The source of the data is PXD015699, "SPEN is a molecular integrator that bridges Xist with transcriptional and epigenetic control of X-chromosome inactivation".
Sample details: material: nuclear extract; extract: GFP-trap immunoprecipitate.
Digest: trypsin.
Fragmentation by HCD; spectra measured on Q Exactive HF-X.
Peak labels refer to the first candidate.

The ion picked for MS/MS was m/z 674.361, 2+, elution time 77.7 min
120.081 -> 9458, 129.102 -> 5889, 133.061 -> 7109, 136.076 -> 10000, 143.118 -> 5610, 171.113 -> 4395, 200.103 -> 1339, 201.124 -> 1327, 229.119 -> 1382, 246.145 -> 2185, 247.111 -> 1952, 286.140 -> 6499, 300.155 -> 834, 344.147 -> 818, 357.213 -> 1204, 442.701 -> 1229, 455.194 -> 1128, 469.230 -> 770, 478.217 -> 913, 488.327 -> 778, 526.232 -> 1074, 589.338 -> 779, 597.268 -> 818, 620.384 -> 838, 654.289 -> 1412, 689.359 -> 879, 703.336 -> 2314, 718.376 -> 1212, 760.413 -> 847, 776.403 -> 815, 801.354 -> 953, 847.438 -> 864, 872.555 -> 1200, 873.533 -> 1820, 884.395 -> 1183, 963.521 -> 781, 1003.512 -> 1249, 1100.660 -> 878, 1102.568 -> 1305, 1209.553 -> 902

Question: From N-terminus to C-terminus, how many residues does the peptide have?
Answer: 12 amino acid residues.

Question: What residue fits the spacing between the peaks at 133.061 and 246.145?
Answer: With a residue mass of 113.084, leucine or isoleucine (L/I) matches the gap of 113.084.

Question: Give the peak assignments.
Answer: [(133.061, "y1 +N"), (246.145, "y2 +I"), (963.521, "y8"), (171.113, "b2 +GL"), (286.140, "b3 +D"), (1003.512, "b9"), (229.119, "y2-17"), (143.118, "a2"), (344.147, "int. DVE"), (488.327, "int. KFVI"), (120.081, "immonium F")]

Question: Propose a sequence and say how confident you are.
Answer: GLDVEDVKFVIN
Match confidence: very high, 99%